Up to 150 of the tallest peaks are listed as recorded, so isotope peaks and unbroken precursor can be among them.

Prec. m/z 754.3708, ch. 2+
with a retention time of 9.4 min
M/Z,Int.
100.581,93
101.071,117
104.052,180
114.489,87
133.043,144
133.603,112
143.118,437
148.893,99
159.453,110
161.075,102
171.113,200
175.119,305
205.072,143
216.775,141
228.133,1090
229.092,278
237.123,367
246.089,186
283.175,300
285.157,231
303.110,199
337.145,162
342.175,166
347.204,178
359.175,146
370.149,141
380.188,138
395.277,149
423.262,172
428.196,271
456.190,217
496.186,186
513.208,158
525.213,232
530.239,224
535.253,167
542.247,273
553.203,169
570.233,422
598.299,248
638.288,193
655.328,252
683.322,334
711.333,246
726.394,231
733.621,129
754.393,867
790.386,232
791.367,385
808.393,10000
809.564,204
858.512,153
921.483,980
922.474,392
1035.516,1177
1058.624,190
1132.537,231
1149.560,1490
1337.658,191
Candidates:
1. GLGMNNLPSNYTAR (0.99)
Monoisotopic mass: 1506.7249 Da
Precursor mass error: +1.4 ppm
Annotation:
175.119  y1
347.204  y3
711.333  y6
808.393  y7
921.483  y8
1035.516  y9
1149.560  y10
171.113  b2
228.133  b3
359.175  b4
790.386  y7-H2O
791.367  y7-NH3
1132.537  y10-NH3
456.190  b5-NH3
570.233  b6-NH3
683.322  b7-NH3
143.118  a2
229.092  NN internal
246.089  MN internal
303.110  GMN internal
342.175  NNL internal
104.052  immonium M

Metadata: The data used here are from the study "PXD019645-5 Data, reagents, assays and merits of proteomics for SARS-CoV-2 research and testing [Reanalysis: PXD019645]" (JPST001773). The peptides come from proteins digested with trypsin. These spectra were measured on Orbitrap Fusion Lumos.